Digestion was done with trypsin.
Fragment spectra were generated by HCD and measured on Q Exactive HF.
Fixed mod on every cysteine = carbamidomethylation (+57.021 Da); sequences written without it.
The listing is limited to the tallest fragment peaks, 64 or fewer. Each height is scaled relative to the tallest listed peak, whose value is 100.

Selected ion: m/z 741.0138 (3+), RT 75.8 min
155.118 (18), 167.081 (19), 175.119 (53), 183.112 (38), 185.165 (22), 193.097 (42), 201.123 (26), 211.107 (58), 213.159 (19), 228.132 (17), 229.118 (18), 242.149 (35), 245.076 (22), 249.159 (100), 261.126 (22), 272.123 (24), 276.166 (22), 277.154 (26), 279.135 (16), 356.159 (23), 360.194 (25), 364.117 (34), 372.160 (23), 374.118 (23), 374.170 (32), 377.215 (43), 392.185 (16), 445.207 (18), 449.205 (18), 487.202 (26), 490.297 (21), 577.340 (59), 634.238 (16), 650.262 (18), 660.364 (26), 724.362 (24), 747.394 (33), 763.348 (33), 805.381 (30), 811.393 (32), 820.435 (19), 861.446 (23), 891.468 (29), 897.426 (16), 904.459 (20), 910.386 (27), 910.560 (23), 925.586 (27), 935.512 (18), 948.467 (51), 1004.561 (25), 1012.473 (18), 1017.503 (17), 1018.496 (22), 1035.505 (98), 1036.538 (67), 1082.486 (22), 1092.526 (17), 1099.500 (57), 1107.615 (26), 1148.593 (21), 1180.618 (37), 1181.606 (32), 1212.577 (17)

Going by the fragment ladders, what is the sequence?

The 3+ precursor ion, m/z 741.0138, has neutral mass 2220.020 Da.

We read the y series from the C-terminus, starting from water plus a proton (19.018):
y1 175.119: +156.101 = R
y2 276.166: +101.047 = T
y3 377.215: +101.049 = T
y4 490.297: +113.082 = L/I
y6 724.362: +234.065 = a gap that could be M(+15.99) + S
y7 811.393: +87.031 = S
y9 1012.473: +201.080 = a gap that could be N + S
y10 1099.500: +87.027 = S
y11 1212.577: +113.077 = L/I
Subtract the last y ion from the whole peptide (MH+): 1008.45 = a gap that this step does not resolve

Reading the b ions from the N-terminus, with a proton (1.007) as the start:
b2 277.154: +276.147 = a gap that could be L/I + Y
b3 392.185: +115.031 = D
b5 650.262: +258.077 = perhaps E + E
b6 763.348: +113.086 = L/I
b7 910.386: +147.038 = M(+15.99)

b 910.386 plus y 1212.577 differs from the neutral mass plus two protons by 99.07 = V

So far the sequence reads <276.147>D<258.077>LM(ox)VLS<201.080>S<234.065>LTTR, with masses in place of the unread parts. I and L are not distinguished.

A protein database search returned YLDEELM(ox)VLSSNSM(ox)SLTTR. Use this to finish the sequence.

The gap of 276.147 is YL, calculated 276.147.
The gap of 258.077 is EE, calculated 258.085.
The gap of 201.080 is SN, calculated 201.075.
The gap of 234.065 is M(ox)S, calculated 234.067.
The whole peptide comes to 2220.029 Da, against 2220.020 measured.

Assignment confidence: 99%
Matched peaks: 175.119 is y1; 249.159 is a2; 276.166 is y2; 277.154 is b2; 360.194 is int LM(ox)V; 374.118 is int DEE; 374.170 is b3-H2O; 377.215 is y3; 392.185 is b3; 449.205 is int M(ox)SLT; 487.202 is int LDEE; 490.297 is y4; 650.262 is b5; 660.364 is y6-CH4SO; 724.362 is y6; 747.394 is y7-CH4SO; 763.348 is b6; 811.393 is y7; 861.446 is y8-CH4SO; 910.386 is b7; 948.467 is y9-CH4SO; 1012.473 is y9; 1035.505 is y10-CH4SO; 1082.486 is y10-NH3; 1099.500 is y10; 1148.593 is y11-CH4SO; 1212.577 is y11